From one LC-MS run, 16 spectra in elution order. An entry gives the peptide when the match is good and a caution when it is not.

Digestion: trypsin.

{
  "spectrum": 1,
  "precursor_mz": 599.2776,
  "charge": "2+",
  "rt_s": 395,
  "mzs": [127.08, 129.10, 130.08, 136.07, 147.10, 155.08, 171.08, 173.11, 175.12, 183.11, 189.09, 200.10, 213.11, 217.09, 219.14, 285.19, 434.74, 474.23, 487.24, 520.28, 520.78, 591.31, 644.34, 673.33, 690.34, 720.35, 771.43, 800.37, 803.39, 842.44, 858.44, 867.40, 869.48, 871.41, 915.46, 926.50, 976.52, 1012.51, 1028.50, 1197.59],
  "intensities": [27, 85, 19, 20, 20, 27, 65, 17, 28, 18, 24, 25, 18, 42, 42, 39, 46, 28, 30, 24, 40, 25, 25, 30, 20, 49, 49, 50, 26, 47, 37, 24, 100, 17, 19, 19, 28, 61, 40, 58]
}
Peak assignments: 175.12 = y1 +R; 591.31 = y5; 720.35 = y6 +E; 867.40 = y7 +M[Oxidation]; 803.39 = y7-CH4SO; 189.09 = a2
Suggested sequence: SELM[Oxidation]ETSEVR with an M+1 precursor (80%) or other (20%)
Observed mass: 1196.541 Da (M+1 peak)

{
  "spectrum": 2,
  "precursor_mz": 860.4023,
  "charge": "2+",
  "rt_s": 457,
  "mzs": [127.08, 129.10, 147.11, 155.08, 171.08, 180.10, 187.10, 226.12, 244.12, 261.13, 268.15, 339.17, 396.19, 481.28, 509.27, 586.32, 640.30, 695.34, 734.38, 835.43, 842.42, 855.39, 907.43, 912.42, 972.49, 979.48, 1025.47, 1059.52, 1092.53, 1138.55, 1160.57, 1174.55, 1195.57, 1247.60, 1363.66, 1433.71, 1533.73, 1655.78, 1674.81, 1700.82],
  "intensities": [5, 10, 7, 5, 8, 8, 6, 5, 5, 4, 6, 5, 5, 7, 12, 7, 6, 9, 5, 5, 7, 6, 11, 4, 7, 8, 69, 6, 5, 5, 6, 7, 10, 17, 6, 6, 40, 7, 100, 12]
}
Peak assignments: 586.32 = y5; 261.13 = b2 +IM[Oxidation]
Suggested sequence: IM[Oxidation]VDN[Deamidated]TAQDQPENVK with an M+1 precursor (25%) or IM[Oxidation]VDNTAQ[Deamidated]DQPENVK with an M+1 precursor (5%) or other (70%)
Observed mass: 1718.790 Da (M+1 peak)

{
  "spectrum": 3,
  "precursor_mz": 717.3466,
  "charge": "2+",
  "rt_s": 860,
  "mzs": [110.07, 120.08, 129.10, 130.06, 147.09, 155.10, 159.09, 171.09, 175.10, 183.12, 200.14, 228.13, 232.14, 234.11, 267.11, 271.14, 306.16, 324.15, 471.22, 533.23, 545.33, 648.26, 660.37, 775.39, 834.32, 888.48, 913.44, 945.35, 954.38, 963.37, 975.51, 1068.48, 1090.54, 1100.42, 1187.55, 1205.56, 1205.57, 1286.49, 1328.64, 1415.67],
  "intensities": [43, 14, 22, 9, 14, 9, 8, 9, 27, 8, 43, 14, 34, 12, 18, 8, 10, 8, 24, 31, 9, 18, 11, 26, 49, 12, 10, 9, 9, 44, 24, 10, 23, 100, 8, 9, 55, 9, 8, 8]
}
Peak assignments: 660.37 = y5; 775.39 = y6 +D; 888.48 = y7 +I; 975.51 = y8 +S; 1090.54 = y9 +D; 1205.57 = y10 +D; 228.13 = b2 +NL; 1187.55 = y10-H2O; 200.14 = a2
Suggested sequence: NLDDSIDDEKLR with an M+1 precursor (99%)
PTMs: none
Observed mass: 1432.679 Da (M+1 peak)

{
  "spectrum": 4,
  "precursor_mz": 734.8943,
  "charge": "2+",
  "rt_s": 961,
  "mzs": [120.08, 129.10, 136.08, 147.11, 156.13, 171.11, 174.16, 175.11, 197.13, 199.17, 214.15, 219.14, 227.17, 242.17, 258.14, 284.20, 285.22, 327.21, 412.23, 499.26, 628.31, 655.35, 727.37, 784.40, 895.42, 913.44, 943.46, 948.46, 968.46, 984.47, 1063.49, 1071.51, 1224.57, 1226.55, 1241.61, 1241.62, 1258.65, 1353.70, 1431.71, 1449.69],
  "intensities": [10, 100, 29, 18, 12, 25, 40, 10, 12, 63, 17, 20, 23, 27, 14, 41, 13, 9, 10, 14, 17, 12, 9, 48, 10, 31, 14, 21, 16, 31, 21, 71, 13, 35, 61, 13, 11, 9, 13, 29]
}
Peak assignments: 412.23 = y3 +HQK; 499.26 = y4 +S; 628.31 = y5 +E; 727.37 = y6 +V; 784.40 = y7 +G; 913.44 = y8 +E; 984.47 = y9 +A; 1071.51 = y10 +S; 1241.61 = y12 +GL; 227.17 = b2 +LI; 284.20 = b3 +G; 129.10 = y1-H2O; 895.42 = y8-H2O
Suggested sequence: LIGLSAEGVESHQK with an M+1 precursor (99%)
PTMs: none
Observed mass: 1467.774 Da (M+1 peak)

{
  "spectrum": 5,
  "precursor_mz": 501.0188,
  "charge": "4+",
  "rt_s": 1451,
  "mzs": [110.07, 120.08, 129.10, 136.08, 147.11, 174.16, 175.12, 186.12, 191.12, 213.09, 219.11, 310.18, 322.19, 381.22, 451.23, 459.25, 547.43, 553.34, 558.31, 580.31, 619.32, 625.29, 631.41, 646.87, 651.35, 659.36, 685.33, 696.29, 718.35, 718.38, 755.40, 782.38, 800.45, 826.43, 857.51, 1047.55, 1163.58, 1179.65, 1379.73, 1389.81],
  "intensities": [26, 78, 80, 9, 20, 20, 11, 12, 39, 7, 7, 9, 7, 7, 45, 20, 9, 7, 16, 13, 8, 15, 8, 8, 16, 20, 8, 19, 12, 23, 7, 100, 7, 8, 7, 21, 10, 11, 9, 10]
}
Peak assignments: 310.18 = y2 +YK; 381.22 = y3 +A; 580.31 = y5 +AQ; 651.35 = y6 +A; 1047.55 = y10; 1379.73 = y13 +FGK; 322.19 = b3 +HAL; 451.23 = b4 +E; 619.32 = b6 +PA; 1163.58 = b11; 129.10 = y1-H2O; 110.07 = H immonium; 120.08 = F immonium; 136.08 = Y immonium
Suggested sequence: HALEPAFGKPDLAAAQAYK with an M+3 precursor (99%)
PTMs: none
Observed mass: 2000.046 Da (M+3 peak)

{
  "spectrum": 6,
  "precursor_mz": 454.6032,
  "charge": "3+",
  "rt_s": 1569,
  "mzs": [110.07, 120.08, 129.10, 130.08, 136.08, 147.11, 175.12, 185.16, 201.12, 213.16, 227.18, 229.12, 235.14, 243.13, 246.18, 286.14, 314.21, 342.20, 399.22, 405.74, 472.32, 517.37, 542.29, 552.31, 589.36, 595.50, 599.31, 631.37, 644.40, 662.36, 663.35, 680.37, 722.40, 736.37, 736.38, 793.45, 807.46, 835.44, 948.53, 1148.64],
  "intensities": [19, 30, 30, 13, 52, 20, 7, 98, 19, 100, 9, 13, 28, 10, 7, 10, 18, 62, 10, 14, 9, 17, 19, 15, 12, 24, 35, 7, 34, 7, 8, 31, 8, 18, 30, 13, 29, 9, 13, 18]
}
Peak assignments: 147.11 = y1 +K; 542.29 = y6; 599.31 = y7 +G; 736.37 = y8 +H; 835.44 = y9 +V; 948.53 = y10 +L; 1148.64 = y12 +SL; 213.16 = b2 +LV; 185.16 = a2; 314.21 = int(SLL); 110.07 = H immonium
Suggested sequence: LVSLLVHGPPGSGK with an M+1 precursor (99%)
PTMs: none
Observed mass: 1360.788 Da (M+1 peak)

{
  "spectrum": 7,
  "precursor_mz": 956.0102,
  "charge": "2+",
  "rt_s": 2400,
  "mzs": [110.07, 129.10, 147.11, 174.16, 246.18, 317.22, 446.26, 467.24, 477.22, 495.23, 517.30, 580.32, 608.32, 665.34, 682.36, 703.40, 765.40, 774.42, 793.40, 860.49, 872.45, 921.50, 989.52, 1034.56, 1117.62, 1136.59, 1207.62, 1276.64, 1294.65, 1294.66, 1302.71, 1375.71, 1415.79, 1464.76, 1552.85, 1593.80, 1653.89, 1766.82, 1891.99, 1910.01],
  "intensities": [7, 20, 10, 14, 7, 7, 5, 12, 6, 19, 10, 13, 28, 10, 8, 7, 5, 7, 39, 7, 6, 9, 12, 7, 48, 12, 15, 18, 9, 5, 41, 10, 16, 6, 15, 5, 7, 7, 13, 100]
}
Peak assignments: 147.11 = y1 +K; 246.18 = y2 +V; 317.22 = y3 +A; 446.26 = y4 +E; 517.30 = y5 +A; 703.40 = y7 +SV; 921.50 = y9 +FA; 1117.62 = y11 +PV; 1302.71 = y13 +GQ; 1415.79 = y14 +L; 1552.85 = y15 +H; 1653.89 = y16 +T; 495.23 = b5; 608.32 = b6 +L; 665.34 = b7 +G; 793.40 = b8 +Q; 989.52 = b10 +PV; 1136.59 = b11 +F; 1207.62 = b12 +A; 1294.65 = b13 +S; 1464.76 = b15 +VA; 1593.80 = b16 +E; 477.22 = b5-H2O; 1276.64 = b13-H2O; 1375.71 = b14-H2O; 467.24 = a5; 580.32 = a6; 765.40 = a8; 1910.01 = p; 110.07 = H immonium
Suggested sequence: AGQTHLGQPVFASVAEAVK with an M+1 precursor (99%)
PTMs: none
Observed mass: 1910.006 Da (M+1 peak)

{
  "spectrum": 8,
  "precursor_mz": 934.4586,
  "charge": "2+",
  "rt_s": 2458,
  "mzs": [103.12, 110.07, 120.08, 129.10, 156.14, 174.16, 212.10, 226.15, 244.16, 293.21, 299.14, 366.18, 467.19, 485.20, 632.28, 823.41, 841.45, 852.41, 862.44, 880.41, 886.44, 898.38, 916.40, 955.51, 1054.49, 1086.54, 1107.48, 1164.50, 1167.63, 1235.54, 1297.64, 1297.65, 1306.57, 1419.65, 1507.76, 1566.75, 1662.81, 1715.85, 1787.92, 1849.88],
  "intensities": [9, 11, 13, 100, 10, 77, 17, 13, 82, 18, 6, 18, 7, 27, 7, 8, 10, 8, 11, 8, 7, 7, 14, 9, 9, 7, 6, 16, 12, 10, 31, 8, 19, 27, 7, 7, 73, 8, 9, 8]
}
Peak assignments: 244.16 = y2 +PK; 841.45 = y9; 955.51 = y10 +N; 1086.54 = y11 +M; 1297.64 = y13 +PN; 1662.81 = y17; 129.10 = y1-H2O; 823.41 = y17-NH3++; 366.18 = int(PGPN); 120.08 = F immonium
Suggested sequence: GFPGPNPNMNGPMGAAIPK with an M+1 precursor (90%)
PTMs: none
Observed mass: 1866.903 Da (M+1 peak)

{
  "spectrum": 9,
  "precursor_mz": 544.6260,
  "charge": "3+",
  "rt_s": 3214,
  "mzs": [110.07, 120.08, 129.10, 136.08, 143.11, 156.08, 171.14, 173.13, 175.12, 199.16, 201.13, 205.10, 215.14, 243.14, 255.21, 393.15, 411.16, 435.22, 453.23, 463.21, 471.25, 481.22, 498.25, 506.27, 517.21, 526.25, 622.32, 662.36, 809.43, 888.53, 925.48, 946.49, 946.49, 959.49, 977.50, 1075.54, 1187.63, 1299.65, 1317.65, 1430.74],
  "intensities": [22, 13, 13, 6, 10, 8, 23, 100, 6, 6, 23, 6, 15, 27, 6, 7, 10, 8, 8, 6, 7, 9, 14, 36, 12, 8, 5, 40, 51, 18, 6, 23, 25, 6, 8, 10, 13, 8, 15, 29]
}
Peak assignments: 175.12 = y1 +R; 506.27 = y4 +PFS; 662.36 = y6 +GV; 809.43 = y7 +F; 946.49 = y8 +H; 1317.65 = y11 +ELE; 1430.74 = y12 +I; 201.13 = b2 +SI; 1299.65 = y11-H2O; 173.13 = a2; 205.10 = int(FG); 215.14 = int(IE-CO); 243.14 = int(IE); 110.07 = H immonium; 120.08 = F immonium
Suggested sequence: SIIELEHFGVPFSR with an M+1 precursor (99%)
PTMs: none
Observed mass: 1630.856 Da (M+1 peak)

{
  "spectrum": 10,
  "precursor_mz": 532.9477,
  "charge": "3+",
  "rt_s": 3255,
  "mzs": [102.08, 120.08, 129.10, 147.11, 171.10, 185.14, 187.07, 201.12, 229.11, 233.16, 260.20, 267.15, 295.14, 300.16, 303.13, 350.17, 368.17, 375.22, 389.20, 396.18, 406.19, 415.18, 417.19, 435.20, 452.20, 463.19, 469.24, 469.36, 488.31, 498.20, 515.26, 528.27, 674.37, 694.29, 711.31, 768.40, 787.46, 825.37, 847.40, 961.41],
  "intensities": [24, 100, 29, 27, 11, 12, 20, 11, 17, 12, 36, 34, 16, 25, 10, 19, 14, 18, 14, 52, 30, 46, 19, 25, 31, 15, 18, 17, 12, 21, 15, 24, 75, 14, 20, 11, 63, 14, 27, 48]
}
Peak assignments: 147.11 = y1 +K; 260.20 = y2 +I; 375.22 = y3 +D; 488.31 = y4 +I; 674.37 = y6 +GE; 787.46 = y7 +I; 711.31 = b6; 694.29 = b6-NH3; 267.15 = a2; 300.16 = int(IGE); 303.13 = int(STN); 415.18 = int(GEID); 120.08 = F immonium
Suggested sequence: FFSTNNVIGEIDIK (99%)
PTMs: none
Observed mass: 1595.821 Da

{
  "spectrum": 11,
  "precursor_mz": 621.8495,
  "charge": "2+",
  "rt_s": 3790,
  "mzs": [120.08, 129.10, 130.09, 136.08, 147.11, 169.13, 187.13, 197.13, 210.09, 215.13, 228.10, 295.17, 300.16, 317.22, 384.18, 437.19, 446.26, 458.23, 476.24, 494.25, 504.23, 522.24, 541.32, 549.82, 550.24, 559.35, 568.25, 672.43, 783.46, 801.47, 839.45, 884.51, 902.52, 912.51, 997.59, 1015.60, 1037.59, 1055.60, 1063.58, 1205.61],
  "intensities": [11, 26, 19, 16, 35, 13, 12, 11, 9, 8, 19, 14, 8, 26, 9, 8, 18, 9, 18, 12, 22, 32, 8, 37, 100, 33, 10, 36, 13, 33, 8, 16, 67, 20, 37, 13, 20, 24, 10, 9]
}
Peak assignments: 147.11 = y1 +K; 317.22 = y3 +GL; 446.26 = y4 +E; 559.35 = y5 +L; 672.43 = y6 +I; 801.47 = y7 +E; 902.52 = y8 +T; 1015.60 = y9 +L; 549.82 = y10++ +T[Dehydrated]; 228.10 = b3 +GST[Dehydrated]; 130.09 = y1-NH3; 783.46 = y7-H2O; 884.51 = y8-H2O; 997.59 = y9-H2O; 210.09 = b3-H2O; 169.13 = int(T[Dehydrated]L-CO); 197.13 = int(T[Dehydrated]L); 300.16 = int(LEG)
Suggested sequence: GST[Dehydrated]LTEILEGLK (40%) or GST[Dehydrated]LTELLEGLK (40%) or GS[Dehydrated]TLTEILEGLK (5%)
Observed mass: 1241.684 Da

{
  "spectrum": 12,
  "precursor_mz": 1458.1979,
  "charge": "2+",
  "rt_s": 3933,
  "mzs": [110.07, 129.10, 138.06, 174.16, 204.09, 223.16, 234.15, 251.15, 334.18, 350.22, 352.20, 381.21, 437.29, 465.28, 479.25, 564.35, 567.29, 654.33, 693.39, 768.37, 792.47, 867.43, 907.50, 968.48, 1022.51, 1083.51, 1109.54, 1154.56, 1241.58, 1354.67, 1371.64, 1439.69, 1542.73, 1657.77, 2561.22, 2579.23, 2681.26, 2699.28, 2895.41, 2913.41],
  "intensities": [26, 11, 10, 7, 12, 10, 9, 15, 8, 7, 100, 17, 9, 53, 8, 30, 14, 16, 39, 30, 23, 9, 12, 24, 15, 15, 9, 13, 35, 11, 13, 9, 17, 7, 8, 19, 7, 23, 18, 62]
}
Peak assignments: 234.15 = y2 +SK; 381.21 = y3 +F; 567.29 = y4 +W; 654.33 = y5 +S; 768.37 = y6 +N; 867.43 = y7 +V; 968.48 = y8 +T; 1083.51 = y9 +D; 1154.56 = y10 +A; 1241.58 = y11 +S; 1354.67 = y12 +I; 1542.73 = y14 +ST; 1657.77 = y15 +D; 2699.28 = y24; 352.20 = b3 +TIH; 465.28 = b4 +I; 564.35 = b5 +V; 693.39 = b6 +E; 792.47 = b7 +V; 907.50 = b8 +D; 1022.51 = b9 +D; 1109.54 = b10 +S; 1371.64 = b12 +FD; 129.10 = y1-H2O; 2681.26 = y24-H2O; 437.29 = a4; 223.16 = int(IH-CO); 251.15 = int(IH); 350.22 = int(HIV); 110.07 = H immonium
Suggested sequence: TIHIVEVDDSFDSTISADTVNSWFSK with an M+2 precursor (99%)
PTMs: none
Observed mass: 2914.381 Da (M+2 peak)

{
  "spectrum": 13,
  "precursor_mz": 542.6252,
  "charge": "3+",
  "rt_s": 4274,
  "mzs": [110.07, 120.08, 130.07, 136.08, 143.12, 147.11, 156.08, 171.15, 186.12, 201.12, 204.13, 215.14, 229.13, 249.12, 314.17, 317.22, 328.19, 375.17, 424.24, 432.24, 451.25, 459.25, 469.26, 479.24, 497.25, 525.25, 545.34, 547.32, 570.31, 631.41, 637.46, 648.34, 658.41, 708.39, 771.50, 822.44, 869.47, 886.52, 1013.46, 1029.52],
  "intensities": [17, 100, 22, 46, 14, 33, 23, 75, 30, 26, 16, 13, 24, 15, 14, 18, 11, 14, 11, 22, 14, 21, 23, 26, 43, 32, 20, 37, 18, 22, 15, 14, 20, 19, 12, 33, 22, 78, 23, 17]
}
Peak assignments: 147.11 = y1 +K; 204.13 = y2 +G; 317.22 = y3 +I; 432.24 = y4 +D; 545.34 = y5 +I; 708.39 = y6 +Y; 822.44 = y7 +N; 186.12 = y2-H2O; 459.25 = y8-H2O++; 120.08 = F immonium; 136.08 = Y immonium
Suggested sequence: AQFETILNYIDIGK with an M+1 precursor (99%)
PTMs: none
Observed mass: 1624.854 Da (M+1 peak)

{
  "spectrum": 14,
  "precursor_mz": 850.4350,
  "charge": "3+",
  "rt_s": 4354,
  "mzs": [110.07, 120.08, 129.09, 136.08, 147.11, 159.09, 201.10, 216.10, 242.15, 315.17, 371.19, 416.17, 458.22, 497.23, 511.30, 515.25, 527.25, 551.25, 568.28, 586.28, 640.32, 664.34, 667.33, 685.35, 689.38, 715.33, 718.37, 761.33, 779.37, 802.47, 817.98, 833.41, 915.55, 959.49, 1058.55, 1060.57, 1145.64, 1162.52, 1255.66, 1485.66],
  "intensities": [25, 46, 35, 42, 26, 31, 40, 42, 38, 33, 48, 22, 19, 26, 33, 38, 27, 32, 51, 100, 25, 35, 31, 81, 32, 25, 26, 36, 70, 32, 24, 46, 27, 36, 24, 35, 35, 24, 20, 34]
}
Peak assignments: 689.38 = y6; 802.47 = y7 +L; 915.55 = y8 +L; 1145.64 = y10 +TE; 242.15 = b2 +QL; 1162.52 = b10; 527.25 = b5-H2O; 136.08 = Y immonium
Suggested sequence: QLSSEYPDIELQ[Deamidated]TELLDNTVLK (45%) or QLSSEYPDIELQTELLDNTVLK with an M+1 precursor (45%)
Observed mass: 2548.283 Da

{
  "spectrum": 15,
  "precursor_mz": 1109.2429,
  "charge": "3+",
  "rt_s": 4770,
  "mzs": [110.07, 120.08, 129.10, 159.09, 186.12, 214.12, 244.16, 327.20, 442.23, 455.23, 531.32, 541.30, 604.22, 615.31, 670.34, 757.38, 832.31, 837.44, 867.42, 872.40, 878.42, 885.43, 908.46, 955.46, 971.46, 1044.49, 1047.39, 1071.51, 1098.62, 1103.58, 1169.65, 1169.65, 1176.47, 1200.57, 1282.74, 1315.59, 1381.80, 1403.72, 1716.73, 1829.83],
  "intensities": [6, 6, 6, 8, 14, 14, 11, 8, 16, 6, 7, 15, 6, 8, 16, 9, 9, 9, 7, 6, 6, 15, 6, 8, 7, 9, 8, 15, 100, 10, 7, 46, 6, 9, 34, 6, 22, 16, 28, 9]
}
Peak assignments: 531.32 = y5; 1098.62 = y11; 1169.65 = y12 +A; 1282.74 = y13 +I; 1381.80 = y14 +V; 214.12 = b2 +NV; 327.20 = b3 +L; 442.23 = b4 +D; 541.30 = b5 +V; 670.34 = b6 +E; 757.38 = b7 +S; 885.43 = b8 +Q; 1071.51 = b9 +W; 1200.57 = b10 +E; 1315.59 = b11 +D; 1716.73 = b15; 1829.83 = b16 +L; 129.10 = y1-H2O; 867.42 = b8-H2O; 455.23 = int(PTNAA); 159.09 = W immonium
Suggested sequence: NVLDVESQWEDGSQELIVIAPTNAAISSLPK with an M+2 precursor (99%)
PTMs: none
Observed mass: 3324.707 Da (M+2 peak)

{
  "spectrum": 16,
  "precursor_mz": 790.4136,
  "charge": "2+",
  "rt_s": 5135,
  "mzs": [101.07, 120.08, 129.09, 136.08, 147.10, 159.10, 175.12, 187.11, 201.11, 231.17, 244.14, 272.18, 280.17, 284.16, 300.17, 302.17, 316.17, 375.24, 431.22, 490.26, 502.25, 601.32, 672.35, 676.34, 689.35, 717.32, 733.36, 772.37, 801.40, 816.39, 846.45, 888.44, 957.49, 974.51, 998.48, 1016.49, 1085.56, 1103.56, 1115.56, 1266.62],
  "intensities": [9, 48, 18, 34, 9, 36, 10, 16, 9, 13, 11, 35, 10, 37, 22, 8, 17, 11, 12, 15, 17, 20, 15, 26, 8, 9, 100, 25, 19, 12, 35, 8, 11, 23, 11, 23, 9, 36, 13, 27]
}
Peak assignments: 231.17 = y2 +VL; 300.17 = b2 +WI; 502.25 = b4 +MA; 601.32 = b5 +V; 801.40 = b7 +AE; 888.44 = b8 +S; 1016.49 = b9 +Q; 1115.56 = b10 +V; 998.48 = b9-H2O; 272.18 = a2; 101.07 = Q immonium; 120.08 = F immonium
Suggested sequence: WIMAVAESQVFSVL (99%)
PTMs: none
Observed mass: 1578.813 Da